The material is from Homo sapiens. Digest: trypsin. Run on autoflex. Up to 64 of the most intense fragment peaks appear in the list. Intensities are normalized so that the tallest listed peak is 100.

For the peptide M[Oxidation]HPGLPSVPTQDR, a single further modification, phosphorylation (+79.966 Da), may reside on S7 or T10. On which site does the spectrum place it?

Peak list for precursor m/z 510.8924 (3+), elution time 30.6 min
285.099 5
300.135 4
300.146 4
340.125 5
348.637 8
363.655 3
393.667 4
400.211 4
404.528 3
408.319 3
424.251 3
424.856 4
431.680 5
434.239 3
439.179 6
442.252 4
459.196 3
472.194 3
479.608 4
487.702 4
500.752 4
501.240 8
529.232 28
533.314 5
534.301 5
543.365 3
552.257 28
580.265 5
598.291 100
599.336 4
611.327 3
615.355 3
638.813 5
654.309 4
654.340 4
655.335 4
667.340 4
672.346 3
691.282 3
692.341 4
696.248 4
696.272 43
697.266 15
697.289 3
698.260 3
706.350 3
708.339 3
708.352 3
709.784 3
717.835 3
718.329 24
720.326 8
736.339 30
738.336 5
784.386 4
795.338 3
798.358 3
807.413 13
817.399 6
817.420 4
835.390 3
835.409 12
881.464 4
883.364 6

For y5 at 696.272, b7 at 736.339 and b8 at 835.409, T10 gives a match and placement on S7 gives none. The modified residue is T10: M[Oxidation]HPGLPSVPT[Phospho]QDR.

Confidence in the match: 99%
Interpreted peaks: 285.10 [b2] | 340.13 [y5-17(2+)] | 348.64 [y5(2+)] | 439.18 [b4] | 501.24 [y4-98] | 552.26 [b5] | 598.29 [y5-98] | 672.35 [b7-64] | 696.27 [y5] | 708.35 [a7] | 718.33 [b7-18] | 736.34 [b7] | 784.39 [y7-98] | 795.34 [y6] | 807.41 [a8] | 817.40 [b8-18] | 835.41 [b8]